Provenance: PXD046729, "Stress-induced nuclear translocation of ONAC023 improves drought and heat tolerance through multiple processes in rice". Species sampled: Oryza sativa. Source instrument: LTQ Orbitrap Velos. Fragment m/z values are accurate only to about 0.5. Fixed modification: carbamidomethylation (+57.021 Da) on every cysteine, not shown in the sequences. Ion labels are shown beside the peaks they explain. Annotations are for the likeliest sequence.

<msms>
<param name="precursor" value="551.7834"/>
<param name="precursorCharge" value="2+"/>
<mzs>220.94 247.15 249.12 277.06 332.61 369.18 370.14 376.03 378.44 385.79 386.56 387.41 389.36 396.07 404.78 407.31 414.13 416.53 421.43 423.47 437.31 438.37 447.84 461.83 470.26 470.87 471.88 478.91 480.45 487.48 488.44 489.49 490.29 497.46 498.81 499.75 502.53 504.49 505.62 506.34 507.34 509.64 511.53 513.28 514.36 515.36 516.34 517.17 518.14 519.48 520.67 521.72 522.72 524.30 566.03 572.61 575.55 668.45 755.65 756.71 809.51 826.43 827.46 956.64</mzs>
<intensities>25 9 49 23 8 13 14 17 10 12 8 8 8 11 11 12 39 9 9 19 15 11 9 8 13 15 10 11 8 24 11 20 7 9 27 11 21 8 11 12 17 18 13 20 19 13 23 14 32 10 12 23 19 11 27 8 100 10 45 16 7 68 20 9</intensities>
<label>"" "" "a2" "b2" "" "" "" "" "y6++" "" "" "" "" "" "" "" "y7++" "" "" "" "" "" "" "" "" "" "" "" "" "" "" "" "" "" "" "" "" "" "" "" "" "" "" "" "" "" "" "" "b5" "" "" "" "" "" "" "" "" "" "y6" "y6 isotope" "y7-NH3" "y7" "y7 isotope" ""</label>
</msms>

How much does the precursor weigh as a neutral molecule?
With 1.00728 as the proton mass, (m/z − 1.00728) × 2 = 1101.552 Da.

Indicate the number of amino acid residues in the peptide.
9 amino acid residues.

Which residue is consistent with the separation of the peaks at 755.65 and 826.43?
The distance between the peaks is 70.78, which fits the residue mass of alanine (A), 71.04.

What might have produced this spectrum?
FEAGIM(+15.99)KYK [confident, 98%]